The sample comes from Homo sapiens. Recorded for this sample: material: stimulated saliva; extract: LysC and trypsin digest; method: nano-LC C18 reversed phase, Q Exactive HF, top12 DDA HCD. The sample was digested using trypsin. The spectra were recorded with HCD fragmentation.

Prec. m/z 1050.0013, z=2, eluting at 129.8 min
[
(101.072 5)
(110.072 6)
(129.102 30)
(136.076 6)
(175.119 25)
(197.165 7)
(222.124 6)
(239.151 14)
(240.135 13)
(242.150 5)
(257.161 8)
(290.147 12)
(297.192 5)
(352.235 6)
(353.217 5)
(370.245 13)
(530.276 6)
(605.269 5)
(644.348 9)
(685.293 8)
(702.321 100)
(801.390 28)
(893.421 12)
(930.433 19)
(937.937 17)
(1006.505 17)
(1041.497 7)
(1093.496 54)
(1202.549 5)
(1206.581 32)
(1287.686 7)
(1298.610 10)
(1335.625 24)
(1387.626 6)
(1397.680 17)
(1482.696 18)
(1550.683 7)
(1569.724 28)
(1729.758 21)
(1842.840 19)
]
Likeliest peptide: KQLC(cam)SFEIYEVPWEDR
Estimated confidence: fair
Lower-ranked matches: KQLC(cam)SFQ(deam)IYEVPWEDR, speculative
The fragments do not clearly separate these candidates.
Precursor neutral mass: 2097.988 Da
Peaks accounted for (top candidate):
ion	m/z
y1	175.119
y2	290.147
y4	605.269
y5	702.321
y6	801.390
y7	930.433
y8	1093.496
y9	1206.581
y10	1335.625
y11	1482.696
y12	1569.724
y13	1729.758
y14	1842.840
b2	257.161
b3	370.245
b4	530.276
b7	893.421
b8	1006.505
b10	1298.610
b11	1397.680
y5-NH3	685.293
b2-H2O	239.151
b2-NH3	240.135
b3-H2O	352.235
b3-NH3	353.217
precursor-NH3++	1041.497
int QL	242.150
imm Q	101.072
imm Y	136.076